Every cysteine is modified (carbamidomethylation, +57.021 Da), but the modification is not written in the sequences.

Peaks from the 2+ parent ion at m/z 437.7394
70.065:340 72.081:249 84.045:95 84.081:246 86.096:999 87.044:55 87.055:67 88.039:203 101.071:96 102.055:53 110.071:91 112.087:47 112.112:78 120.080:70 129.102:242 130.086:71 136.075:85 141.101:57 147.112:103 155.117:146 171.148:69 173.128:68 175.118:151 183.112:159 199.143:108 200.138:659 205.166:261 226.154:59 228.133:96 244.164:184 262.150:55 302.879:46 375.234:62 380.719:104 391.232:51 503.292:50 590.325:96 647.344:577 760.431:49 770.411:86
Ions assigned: 84.045 = immonium Q-NH3, 86.096 = immonium L/I, 87.055 = a1, 101.071 = immonium Q, 112.087 = immonium R-NH3, 175.118 = y1, 200.138 = a2, 228.133 = b2, 262.150 = y2, 375.234 = y3, 380.719 = y7^2, 503.292 = y4, 590.325 = y5, 647.344 = y6, 760.431 = y7
Proposed sequence: NLGSQLSR - 99%
Calculated monoisotopic mass: 873.4668 Da
Error: -2.9 ppm
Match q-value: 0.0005
From protein: Collagen alpha-6(VI) chain (Col6a6, Q8C6K9)
Protein's organism: Mus musculus
Neutral mass: 873.464 Da

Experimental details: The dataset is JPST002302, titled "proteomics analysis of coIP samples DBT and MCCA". The sample was sourced from Mus musculus. Conditions of this sample: treatment: anti-DBT antibody pull-down. Protease used: trypsin. Note that the data were acquired on Q Exactive with HCD fragmentation.